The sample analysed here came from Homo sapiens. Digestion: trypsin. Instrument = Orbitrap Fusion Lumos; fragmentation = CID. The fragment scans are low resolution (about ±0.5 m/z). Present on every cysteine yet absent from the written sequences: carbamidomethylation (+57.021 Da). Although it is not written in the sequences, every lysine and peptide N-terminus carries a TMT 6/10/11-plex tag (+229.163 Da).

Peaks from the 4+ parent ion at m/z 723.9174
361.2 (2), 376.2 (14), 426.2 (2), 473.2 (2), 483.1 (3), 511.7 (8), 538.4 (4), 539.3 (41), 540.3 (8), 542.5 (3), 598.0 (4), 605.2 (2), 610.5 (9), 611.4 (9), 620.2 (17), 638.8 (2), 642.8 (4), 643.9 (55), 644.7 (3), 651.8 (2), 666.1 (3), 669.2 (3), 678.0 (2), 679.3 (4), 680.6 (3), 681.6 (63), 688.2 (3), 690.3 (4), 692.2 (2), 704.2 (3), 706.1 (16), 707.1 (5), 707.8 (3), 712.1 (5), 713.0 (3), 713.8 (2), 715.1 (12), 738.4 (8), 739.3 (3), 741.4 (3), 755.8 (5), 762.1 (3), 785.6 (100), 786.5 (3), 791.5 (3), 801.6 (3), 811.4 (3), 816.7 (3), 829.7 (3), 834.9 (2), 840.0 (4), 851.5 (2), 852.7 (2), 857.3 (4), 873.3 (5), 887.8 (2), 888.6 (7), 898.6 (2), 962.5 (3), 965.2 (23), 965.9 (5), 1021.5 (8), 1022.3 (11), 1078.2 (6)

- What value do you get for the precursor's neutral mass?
  2891.640 Da. Working: subtract the proton mass 1.00728 from the m/z, then multiply by 4.

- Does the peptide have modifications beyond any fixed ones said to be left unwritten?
  No reportable modification.

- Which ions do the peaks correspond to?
  y1 +K = 376.2, y2 +Y = 539.3, y3 +A = 610.5, y4 +Q = 738.4, y5 +L = 851.5, b13++ = 965.2, a3 = 801.6, b8-H2O++ or b14+++ = 681.6, y2 isotope = 540.3, y4 isotope = 739.3

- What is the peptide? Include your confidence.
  {"KLEFAFANSDYLALLQAYK": "99%"}

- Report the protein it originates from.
  Putative ATP-dependent RNA helicase DHX57 (DHX57, Q6P158), residues 1111 to 1129.